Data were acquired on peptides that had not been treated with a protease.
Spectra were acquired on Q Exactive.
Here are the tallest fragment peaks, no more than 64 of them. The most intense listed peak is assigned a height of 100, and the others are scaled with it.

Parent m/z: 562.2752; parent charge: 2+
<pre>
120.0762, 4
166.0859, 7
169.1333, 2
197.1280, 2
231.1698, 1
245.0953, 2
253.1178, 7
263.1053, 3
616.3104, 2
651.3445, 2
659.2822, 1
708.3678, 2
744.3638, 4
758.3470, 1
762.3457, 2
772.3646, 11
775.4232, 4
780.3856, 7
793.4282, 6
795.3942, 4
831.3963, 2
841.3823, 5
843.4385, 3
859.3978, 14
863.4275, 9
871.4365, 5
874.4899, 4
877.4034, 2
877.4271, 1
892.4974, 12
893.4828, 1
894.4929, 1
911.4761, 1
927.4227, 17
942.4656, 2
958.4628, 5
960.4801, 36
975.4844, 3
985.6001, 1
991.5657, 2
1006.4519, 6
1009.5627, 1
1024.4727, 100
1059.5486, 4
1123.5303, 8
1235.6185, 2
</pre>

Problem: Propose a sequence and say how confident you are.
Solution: VPM[Oxidation]ERELSF, probability 99%

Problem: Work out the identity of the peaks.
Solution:
- y1, 166.0859
- y2, 253.1178
- y5, 651.3445
- y6, 780.3856
- y7, 927.4227
- y8, 1024.4727
- b2, 197.1280
- b6, 758.3470
- b7, 871.4365
- b8, 958.4628
- y7-CH4SO, 863.4275
- y8-CH4SO, 960.4801
- a2, 169.1333
- a7, 843.4385
- internal-PM[Oxidation], 245.0953
- internal-PM[Oxidation]ERE, 659.2822
- internal-PM[Oxidation]EREL, 772.3646

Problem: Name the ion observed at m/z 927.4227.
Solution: That's y7 at m/z 927.4227, in other words the last 7 residues (MERELSF), charge 1+.

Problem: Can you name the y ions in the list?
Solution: y1, y2, y5, y6, y7 and y8.